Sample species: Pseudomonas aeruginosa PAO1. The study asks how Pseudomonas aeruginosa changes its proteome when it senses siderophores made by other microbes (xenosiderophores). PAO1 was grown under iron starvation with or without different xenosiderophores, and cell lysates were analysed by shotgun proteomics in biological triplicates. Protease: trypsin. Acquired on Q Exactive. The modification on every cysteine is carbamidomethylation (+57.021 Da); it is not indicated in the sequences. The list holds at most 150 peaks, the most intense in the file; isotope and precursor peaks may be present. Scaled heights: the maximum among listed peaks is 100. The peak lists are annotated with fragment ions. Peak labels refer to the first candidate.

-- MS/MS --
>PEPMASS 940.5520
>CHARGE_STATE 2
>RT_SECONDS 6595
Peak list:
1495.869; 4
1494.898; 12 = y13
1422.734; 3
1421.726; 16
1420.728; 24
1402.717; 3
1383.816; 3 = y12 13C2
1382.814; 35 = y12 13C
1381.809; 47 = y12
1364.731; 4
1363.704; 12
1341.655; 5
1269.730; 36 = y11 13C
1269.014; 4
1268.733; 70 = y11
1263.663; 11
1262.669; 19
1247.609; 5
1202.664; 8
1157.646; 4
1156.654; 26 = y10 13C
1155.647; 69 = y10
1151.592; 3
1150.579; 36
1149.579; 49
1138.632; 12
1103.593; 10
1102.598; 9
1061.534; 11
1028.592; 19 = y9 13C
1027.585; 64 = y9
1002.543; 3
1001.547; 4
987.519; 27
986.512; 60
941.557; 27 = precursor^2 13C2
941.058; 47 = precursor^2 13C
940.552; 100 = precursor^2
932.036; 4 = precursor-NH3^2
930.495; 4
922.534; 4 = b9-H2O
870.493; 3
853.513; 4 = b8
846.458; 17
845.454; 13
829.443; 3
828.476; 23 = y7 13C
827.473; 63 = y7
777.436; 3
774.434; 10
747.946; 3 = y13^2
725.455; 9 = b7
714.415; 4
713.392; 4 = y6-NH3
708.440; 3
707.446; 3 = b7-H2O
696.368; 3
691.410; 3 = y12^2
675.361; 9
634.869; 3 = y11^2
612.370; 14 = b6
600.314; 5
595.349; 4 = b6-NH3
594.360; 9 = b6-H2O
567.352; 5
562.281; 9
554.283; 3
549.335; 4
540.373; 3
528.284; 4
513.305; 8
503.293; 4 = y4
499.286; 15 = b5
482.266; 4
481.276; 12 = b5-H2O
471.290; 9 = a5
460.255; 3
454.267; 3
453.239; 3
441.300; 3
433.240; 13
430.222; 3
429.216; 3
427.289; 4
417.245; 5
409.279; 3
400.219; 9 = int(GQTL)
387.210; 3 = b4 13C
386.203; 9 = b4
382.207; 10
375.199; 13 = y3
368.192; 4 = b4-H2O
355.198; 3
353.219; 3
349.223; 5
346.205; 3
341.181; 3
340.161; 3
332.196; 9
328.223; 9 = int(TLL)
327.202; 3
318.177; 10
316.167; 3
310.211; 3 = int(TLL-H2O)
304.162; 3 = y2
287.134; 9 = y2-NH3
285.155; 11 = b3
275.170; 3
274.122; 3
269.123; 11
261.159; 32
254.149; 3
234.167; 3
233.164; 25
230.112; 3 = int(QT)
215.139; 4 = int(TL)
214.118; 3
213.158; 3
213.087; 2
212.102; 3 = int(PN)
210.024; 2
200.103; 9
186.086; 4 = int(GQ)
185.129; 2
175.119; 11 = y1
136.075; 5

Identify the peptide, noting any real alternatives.
VGQTLLLQSLPNLKAER, probability 99%
Probably mixed in: FLAQGTIYPDVIESAGAK [z=2] - b2 261.16, y3 275.17, b3 332.20, y4 346.21, y5 433.24, b4 460.26, y6 562.28, y7 675.36, y8 774.43, y10 986.51, y11 1149.58, y12 1262.67, y13 1363.70, y14 1420.73